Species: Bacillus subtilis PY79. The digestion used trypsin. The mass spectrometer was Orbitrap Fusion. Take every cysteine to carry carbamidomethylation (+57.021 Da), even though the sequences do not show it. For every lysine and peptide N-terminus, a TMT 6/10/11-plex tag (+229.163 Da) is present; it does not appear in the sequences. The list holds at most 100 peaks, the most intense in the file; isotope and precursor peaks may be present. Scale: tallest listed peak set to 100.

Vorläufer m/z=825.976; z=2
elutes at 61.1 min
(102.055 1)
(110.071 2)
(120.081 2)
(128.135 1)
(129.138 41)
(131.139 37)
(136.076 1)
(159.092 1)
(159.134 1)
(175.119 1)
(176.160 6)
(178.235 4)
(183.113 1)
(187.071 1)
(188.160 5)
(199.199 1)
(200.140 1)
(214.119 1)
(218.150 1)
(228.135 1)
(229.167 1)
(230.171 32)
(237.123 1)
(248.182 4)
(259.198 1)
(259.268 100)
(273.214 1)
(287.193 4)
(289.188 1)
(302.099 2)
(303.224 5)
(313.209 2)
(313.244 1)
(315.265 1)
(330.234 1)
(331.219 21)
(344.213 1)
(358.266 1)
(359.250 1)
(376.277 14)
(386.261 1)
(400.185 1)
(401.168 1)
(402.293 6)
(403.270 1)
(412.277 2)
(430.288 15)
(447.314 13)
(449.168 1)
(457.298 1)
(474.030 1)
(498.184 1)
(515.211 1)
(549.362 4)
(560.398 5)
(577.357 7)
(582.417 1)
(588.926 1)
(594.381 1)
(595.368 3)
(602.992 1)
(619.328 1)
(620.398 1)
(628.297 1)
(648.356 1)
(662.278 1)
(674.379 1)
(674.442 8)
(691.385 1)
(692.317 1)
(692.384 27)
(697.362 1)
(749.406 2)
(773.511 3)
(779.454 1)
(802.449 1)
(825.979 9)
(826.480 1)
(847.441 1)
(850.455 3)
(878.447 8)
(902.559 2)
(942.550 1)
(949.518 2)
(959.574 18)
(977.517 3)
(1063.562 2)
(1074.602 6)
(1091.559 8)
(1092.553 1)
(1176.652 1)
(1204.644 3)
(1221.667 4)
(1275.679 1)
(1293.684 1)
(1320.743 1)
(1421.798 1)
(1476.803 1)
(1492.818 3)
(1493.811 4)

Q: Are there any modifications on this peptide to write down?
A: Yes, as follows: deamidation on N4.

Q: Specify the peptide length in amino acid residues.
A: Residues: 11.

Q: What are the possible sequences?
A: TVFN(+0.98)GEVNIAK
Assignment confidence: confident

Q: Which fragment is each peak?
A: 129.14 [tag reporter], 131.14 [tag reporter], 230.17 [cleaved tag], 692.38 [b4], 331.22 [b1], 959.57 [y7], 430.29 [b2], 376.28 [y1], 447.31 [y2], 825.98 [precursor++], 1091.56 [b8], 674.44 [y4], 878.45 [b6], 577.36 [b3], 402.29 [a2], 1074.60 [y8], 303.22 [a1], 560.40 [y3], 1221.67 [y9], 549.36 [a3], 773.51 [y5], 977.52 [b7], 1204.64 [b9], 850.46 [a6], 749.41 [b5], 120.08 [imm(F)], 302.10 [internal N(+0.98)GE], 412.28 [b2-H2O], 949.52 [a7], 1063.56 [a8], 902.56 [y6], 826.48 [precursor++ isotope], 942.55 [y7-NH3], 1092.55 [b8 isotope], 1176.65 [a9], 214.12 [internal VN], 1320.74 [y10], 401.17 [internal N(+0.98)GEV], 1275.68 [b10], 449.17 [internal FN(+0.98)GE], 400.19 [internal GEVN], 128.14 [tag reporter], 358.27 [y1-H2O], 674.38 [b4-H2O], 102.06 [imm(E)], 200.14 [internal NI-CO], 228.14 [internal NI], 187.07 [internal GE], 359.25 [y1-NH3]

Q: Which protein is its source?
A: Probable metallo-hydrolase YhfI (yhfI, O07607), residues 227 to 237.

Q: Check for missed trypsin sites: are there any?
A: No.